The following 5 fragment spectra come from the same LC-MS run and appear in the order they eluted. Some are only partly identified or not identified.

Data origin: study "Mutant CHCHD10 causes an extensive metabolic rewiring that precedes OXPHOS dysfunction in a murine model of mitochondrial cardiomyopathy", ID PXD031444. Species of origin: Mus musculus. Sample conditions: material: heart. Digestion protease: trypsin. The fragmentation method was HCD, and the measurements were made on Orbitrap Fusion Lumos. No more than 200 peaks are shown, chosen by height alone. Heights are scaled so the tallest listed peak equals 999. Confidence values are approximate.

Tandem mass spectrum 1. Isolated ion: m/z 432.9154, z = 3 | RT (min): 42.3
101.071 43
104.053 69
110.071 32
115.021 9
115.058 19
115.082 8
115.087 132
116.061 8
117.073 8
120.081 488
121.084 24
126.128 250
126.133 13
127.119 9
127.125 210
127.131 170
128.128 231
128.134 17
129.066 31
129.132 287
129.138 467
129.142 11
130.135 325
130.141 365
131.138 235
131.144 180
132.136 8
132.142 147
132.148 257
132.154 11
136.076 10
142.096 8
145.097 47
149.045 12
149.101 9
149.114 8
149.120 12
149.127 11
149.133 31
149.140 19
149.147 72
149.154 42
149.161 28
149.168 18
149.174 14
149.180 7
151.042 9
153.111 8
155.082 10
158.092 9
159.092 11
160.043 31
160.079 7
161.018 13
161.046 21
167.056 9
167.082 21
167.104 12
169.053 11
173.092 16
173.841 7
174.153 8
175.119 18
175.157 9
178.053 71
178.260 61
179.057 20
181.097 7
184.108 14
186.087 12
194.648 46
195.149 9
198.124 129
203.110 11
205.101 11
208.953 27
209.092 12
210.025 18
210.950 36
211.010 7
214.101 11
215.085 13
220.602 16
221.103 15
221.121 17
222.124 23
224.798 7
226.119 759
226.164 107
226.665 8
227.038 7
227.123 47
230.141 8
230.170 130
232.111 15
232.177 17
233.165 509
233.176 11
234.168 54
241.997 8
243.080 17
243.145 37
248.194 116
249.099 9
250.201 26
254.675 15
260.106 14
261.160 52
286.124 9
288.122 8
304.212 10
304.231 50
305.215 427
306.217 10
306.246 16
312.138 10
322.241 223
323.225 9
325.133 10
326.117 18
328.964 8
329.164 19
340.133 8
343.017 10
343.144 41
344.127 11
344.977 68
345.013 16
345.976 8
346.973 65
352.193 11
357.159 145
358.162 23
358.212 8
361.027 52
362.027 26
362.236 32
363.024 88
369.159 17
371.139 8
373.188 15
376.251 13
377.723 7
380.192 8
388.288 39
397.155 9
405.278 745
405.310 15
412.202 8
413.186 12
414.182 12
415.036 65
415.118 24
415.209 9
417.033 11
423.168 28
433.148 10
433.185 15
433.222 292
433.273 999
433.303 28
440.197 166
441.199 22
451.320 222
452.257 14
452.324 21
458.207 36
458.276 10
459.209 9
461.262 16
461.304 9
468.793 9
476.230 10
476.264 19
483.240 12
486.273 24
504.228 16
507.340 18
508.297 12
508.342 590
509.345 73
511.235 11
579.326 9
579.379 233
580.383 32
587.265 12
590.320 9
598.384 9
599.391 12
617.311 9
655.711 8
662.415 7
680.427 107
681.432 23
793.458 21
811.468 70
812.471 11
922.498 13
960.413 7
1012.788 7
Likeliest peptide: FIPQMTAGK[TMTpro] (prob. 99%)
Formula: C53[13C]7H98N12[15N]2O15S | Bond coverage: 7 of 8 | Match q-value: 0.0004 | Source protein: Long-chain specific acyl-CoA dehydrogenase, mitochondrial (Acadl, P51174) | Position in protein: 157-165 | Observed mass: 1295.724 Da
Explained peaks: 451.320: y1; 226.164: y1++; 508.342: y2; 254.675: y2++; 579.379: y3; 680.427: y4; 811.468: y5; 261.160: b2; 358.212: b3; 486.273: b4; 617.311: b5; 662.415: y4-H2O; 793.458: y5-H2O; 922.498: y6-NH3; 461.262: y6-H2O++; 233.165: a2; 458.276: a4; 357.159: PQM internal; 458.207: PQMT internal; 101.071: immonium Q; 104.053: immonium M; 120.081: immonium F; 305.215: whole tag; 126.128: reporter; 126.133: reporter; 127.119: reporter; 127.125: reporter; 127.131: reporter; 128.128: reporter; 128.134: reporter; 129.132: reporter; 129.138: reporter; 129.142: reporter; 130.135: reporter; 130.141: reporter; 131.138: reporter; 131.144: reporter; 132.136: reporter; 132.142: reporter; 132.148: reporter; 132.154: reporter; 121.084: immonium F 13C; 226.665: y1++ 13C; 234.168: a2 13C; 306.217: whole tag 13C; 358.162: PQM internal 13C; 452.324: y1 13C; 459.209: PQMT internal 13C; 509.345: y2 13C; 580.383: y3 13C; 681.432: y4 13C; 812.471: y5 13C

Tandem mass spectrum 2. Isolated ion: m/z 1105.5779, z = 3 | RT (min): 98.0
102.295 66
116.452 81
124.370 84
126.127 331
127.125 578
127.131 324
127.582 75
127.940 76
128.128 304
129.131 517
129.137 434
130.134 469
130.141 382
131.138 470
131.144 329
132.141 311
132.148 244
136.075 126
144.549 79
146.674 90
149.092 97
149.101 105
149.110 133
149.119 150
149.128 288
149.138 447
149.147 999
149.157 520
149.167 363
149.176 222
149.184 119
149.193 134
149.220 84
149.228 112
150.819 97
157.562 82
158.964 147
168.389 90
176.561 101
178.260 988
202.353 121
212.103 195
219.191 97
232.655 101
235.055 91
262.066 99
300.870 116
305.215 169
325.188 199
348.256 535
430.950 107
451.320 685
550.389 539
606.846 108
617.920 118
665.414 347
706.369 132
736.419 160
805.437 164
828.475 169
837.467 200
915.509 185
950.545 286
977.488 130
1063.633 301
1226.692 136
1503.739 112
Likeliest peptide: TSDK[TMTpro]TILYSVANTLVNC[Carbamidomethyl]TNSYDVK[TMTpro] (prob. 90%)
Formula: C132[13C]14H238N32[15N]4O48S | Bond coverage: 11 of 23 | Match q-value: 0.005 | Source protein: Protein unc-45 homolog B (Unc45b, Q8CGY6) | Position in protein: 566-589 | Observed mass: 3313.712 Da
Explained peaks: 451.320: y1; 550.389: y2; 665.414: y3; 828.475: y4; 915.509: y5; 1503.739: y10; 736.419: b4; 837.467: b5; 950.545: b6; 1063.633: b7; 1226.692: b8; 136.075: immonium Y; 305.215: whole tag; 126.127: reporter; 127.125: reporter; 127.131: reporter; 128.128: reporter; 129.131: reporter; 129.137: reporter; 130.134: reporter; 130.141: reporter; 131.138: reporter; 131.144: reporter; 132.141: reporter; 132.148: reporter

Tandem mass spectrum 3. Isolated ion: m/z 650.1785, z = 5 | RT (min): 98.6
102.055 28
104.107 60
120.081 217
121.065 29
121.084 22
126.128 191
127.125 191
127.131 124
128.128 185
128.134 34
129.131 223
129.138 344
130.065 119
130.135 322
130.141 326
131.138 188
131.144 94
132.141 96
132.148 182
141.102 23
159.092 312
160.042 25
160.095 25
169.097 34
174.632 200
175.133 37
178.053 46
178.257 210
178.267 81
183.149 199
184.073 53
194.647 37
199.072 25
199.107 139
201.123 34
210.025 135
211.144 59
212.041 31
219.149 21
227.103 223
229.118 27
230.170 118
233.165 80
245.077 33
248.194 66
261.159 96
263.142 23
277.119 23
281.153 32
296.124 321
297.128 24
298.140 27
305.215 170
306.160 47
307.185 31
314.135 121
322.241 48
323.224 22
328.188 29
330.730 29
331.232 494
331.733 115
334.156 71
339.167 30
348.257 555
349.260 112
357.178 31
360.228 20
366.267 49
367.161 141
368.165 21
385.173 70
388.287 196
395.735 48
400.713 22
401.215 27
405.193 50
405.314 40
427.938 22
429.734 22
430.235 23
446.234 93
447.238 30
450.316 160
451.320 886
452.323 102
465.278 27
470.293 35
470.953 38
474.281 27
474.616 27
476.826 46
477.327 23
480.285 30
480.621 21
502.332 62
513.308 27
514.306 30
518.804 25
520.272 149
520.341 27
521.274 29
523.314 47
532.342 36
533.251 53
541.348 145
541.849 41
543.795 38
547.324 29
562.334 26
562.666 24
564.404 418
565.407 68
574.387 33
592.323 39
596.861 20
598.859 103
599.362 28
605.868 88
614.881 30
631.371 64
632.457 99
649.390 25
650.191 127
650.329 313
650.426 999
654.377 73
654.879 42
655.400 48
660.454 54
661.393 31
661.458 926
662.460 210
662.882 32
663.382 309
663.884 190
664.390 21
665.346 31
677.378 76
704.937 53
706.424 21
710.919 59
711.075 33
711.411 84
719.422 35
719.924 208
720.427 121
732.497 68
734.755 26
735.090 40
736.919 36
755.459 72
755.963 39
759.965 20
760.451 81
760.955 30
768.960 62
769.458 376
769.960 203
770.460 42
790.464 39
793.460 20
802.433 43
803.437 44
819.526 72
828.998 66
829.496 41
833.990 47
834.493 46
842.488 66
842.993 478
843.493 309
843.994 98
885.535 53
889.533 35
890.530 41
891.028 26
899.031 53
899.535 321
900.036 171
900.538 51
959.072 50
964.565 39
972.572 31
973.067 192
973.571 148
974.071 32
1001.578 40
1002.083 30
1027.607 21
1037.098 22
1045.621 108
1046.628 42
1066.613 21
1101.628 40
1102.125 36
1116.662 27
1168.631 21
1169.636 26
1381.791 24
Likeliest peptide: ESK[TMTpro]K[TMTpro]EDLVFIFWAPESAPLK[TMTpro] (prob. 99%)
Formula: C135[13C]21H243N27[15N]6O40 | Bond coverage: 15 of 19 | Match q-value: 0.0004 | Source protein: Cofilin-2 (Cfl2, P45591) | Position in protein: 93-112 | Observed mass: 3245.856 Da
Explained peaks: 451.320: y1; 564.404: y2; 661.458: y3; 331.232: y3++; 732.497: y4; 819.526: y5; 1045.621: y7; 523.314: y7++; 1116.662: y8; 541.348: b4++; 605.868: b5++; 663.382: b6++; 719.924: b7++; 480.285: b7+++; 769.458: b8++; 513.308: b8+++; 842.993: b9++; 562.334: b9+++; 899.535: b10++; 973.067: b11++; 711.075: b12+++; 1101.628: b13++; 734.755: b13+++; 1027.607: y7-H2O; 514.306: y7-H2O++; 199.072: b2-H2O; 631.371: b3-H2O; 532.342: b4-H2O++; 596.861: b5-H2O++; 654.377: b6-H2O++; 710.919: b7-H2O++; 711.411: b7-NH3++; 760.451: b8-H2O++; 833.990: b9-H2O++; 890.530: b10-H2O++; 102.055: a1; 141.102: AP-CO internal; 169.097: AP internal; 183.149: PL-CO internal; 199.107: PE-CO internal; 201.123: DL-CO internal; 211.144: PL internal; 227.103: PE internal; 229.118: DL internal; 233.165: FI-CO internal; 245.077: ED internal; 261.159: FI internal; 296.124: PES-H2O internal; 298.140: APE internal; 306.160: FW-CO internal; 314.135: PES internal; 328.188: DLV internal; 334.156: FW internal; 360.228: LVF internal; 385.173: APES internal; 405.193: FWA internal; 447.238: IFW internal; 502.332: SK[TMTpro]-H2O internal; 520.341: SK[TMTpro] internal; 677.378: K[TMTpro]ED internal; 790.464: K[TMTpro]EDL internal; 120.081: immonium F; 159.092: immonium W; 305.215: whole tag; 126.128: reporter; 127.125: reporter; 127.131: reporter; 128.128: reporter; 128.134: reporter; 129.131: reporter; 129.138: reporter; 130.135: reporter; 130.141: reporter; 131.138: reporter; 131.144: reporter; 132.141: reporter; 132.148: reporter; 121.084: immonium F 13C; 160.095: immonium W 13C; 297.128: PES-H2O internal 13C; 331.733: y3++ 13C; 452.323: y1 13C; 480.621: b7+++ 13C; 541.849: b4++ 13C; 562.666: b9+++ 13C; 565.407: y2 13C; 654.879: b6-H2O++ 13C; 662.460: y3 13C; 663.884: b6++ 13C; 664.390: b6++ 13C2; 720.427: b7++ 13C; 735.090: b13+++ 13C; 760.955: b8-H2O++ 13C; 769.960: b8++ 13C; 770.460: b8++ 13C2; 834.493: b9-H2O++ 13C; 843.493: b9++ 13C; 843.994: b9++ 13C2; 891.028: b10-H2O++ 13C; 900.036: b10++ 13C; 900.538: b10++ 13C2; 973.571: b11++ 13C; 974.071: b11++ 13C2; 1046.628: y7 13C; 1102.125: b13++ 13C

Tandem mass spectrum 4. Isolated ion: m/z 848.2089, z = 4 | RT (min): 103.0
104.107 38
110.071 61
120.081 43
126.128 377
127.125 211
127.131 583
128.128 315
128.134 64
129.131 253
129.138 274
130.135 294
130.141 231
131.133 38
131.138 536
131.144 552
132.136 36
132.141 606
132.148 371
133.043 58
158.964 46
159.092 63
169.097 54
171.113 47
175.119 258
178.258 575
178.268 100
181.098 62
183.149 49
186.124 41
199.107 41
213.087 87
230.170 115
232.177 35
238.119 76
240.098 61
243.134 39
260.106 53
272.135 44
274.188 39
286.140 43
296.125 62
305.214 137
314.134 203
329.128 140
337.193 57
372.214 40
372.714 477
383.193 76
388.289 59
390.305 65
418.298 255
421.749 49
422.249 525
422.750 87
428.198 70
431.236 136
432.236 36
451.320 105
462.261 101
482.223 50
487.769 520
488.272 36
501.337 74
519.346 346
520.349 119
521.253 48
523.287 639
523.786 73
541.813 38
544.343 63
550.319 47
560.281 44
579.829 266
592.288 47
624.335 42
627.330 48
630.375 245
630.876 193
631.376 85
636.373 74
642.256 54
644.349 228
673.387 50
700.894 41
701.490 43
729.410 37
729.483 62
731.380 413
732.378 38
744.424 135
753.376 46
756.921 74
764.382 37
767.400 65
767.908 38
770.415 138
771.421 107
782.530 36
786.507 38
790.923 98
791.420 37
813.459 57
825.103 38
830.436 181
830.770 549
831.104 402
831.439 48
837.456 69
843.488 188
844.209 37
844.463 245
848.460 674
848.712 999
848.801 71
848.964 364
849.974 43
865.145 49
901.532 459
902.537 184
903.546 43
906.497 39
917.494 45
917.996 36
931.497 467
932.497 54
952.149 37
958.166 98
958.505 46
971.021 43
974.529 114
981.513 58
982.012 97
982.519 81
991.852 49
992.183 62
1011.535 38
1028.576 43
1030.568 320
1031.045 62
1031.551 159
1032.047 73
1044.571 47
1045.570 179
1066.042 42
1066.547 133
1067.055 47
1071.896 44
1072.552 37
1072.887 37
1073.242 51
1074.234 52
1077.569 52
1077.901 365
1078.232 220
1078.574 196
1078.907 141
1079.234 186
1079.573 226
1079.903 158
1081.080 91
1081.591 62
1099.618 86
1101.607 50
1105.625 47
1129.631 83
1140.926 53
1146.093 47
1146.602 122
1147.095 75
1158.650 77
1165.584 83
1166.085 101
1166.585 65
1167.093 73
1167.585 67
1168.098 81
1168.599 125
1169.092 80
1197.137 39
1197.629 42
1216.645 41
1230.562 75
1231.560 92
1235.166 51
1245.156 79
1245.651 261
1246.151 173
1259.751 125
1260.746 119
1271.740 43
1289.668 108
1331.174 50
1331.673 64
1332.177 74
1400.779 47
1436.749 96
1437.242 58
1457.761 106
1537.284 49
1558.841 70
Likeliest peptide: [TMTpro]-LTPIGDPTMVVEWLHDGK[TMTpro]PLEAANR plus a sodium ion in place of a proton (+21.982 Da), site not determined (prob. 90%)
Source protein: Titin (Ttn, A2ASS6) | Position in protein: 1732-1756 | Observed mass: 3388.806 Da
Explained peaks: 175.119: y1; 431.236: y4; 560.281: y5; 770.415: y7; 1259.751: y9; 630.375: y9++; 767.400: y11++; 981.513: y14++; 1031.045: y15++; 1146.093: y17++; 1245.156: y19++; 830.436: y19+++; 1331.174: y21++; 418.298: b1; 519.346: b2; 729.483: b4; 786.507: b5; 901.532: b6; 1066.042: b16++; 906.497: b19+++; 272.135: y2-NH3; 501.337: b2-H2O; 390.305: a1; 701.490: a4; 286.140: IGD internal; 296.125: DPT-H2O internal; 314.134: DPT internal; 383.193: PIGD internal; 110.071: immonium H; 159.092: immonium W; 305.214: whole tag; 126.128: reporter; 127.125: reporter; 127.131: reporter; 128.128: reporter; 128.134: reporter; 129.131: reporter; 129.138: reporter; 130.135: reporter; 130.141: reporter; 131.133: reporter; 131.138: reporter; 131.144: reporter; 132.136: reporter; 132.141: reporter; 132.148: reporter; 432.236: y4 13C; 520.349: b2 13C; 630.876: y9++ 13C; 631.376: y9++ 13C2; 767.908: y11++ 13C; 771.421: y7 13C; 902.537: b6 13C; 903.546: b6 13C2; 982.012: y14++ 13C; 982.519: y14++ 13C2; 1146.602: y17++ 13C; 1147.095: y17++ 13C2; 1260.746: y9 13C; 1331.673: y21++ 13C; 1332.177: y21++ 13C2

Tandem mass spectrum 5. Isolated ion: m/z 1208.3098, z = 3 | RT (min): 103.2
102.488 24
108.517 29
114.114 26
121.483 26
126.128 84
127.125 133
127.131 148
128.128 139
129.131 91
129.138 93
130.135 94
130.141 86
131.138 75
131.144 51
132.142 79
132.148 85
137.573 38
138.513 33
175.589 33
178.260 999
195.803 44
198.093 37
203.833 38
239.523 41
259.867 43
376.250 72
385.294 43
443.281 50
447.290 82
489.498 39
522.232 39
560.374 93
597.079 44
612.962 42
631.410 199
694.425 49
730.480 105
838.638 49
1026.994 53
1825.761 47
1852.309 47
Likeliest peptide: [TMTpro]-AAIAVPSAPYDITC[Carbamidomethyl]LESFRDSM[Oxidation]VLGWK[TMTpro] at M+1 (prob. 50%)
Observed mass: 3621.908 Da (M+1 peak)
Explained peaks: 694.425: y3; 376.250: b1; 447.290: b2; 560.374: b3; 631.410: b4; 730.480: b5; 126.128: reporter; 127.125: reporter; 127.131: reporter; 128.128: reporter; 129.131: reporter; 129.138: reporter; 130.135: reporter; 130.141: reporter; 131.138: reporter; 131.144: reporter; 132.142: reporter; 132.148: reporter